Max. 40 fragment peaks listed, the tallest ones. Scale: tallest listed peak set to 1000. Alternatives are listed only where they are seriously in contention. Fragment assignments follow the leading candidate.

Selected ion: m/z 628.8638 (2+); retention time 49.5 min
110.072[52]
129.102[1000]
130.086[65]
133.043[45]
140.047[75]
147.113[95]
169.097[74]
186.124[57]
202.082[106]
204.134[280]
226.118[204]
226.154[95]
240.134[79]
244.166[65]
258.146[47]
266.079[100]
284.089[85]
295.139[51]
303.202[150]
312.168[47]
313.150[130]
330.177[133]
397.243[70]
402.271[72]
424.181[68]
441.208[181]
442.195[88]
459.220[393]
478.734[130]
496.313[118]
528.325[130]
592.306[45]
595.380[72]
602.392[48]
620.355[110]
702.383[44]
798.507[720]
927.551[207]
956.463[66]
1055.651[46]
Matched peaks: 129.102 [y1-H2O], 798.507 [y8], 459.220 [b4], 204.134 [y2], 927.551 [y9], 441.208 [b4-H2O], 303.202 [y3], 330.177 [b3], 528.325 [y10^2], 313.150 [b3-NH3], 496.313 [internal-PVTVV], 620.355 [precursor-NH3^2], 202.082 [b2], 147.113 [y1], 442.195 [b4-NH3], 240.134 [internal-KE-H2O], 595.380 [internal-PVTVVV], 402.271 [y4], 397.243 [internal-PVTV], 130.086 [y1-NH3], 186.124 [y2-H2O], 602.392 [y6], 258.146 [internal-KE], 312.168 [b3-H2O], 1055.651 [y10]
Suggested sequence: SNKEPVTVVVGK
Chance of being right: 0.99
Lower-ranked matches: nothing close
Matched intensity: 79%
Cleavages seen: 8 of 11

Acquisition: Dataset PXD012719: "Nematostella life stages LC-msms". Sample origin: Nematostella vectensis. enzyme=trypsin. The measurements used Q Exactive as the mass spectrometer and HCD for fragmentation.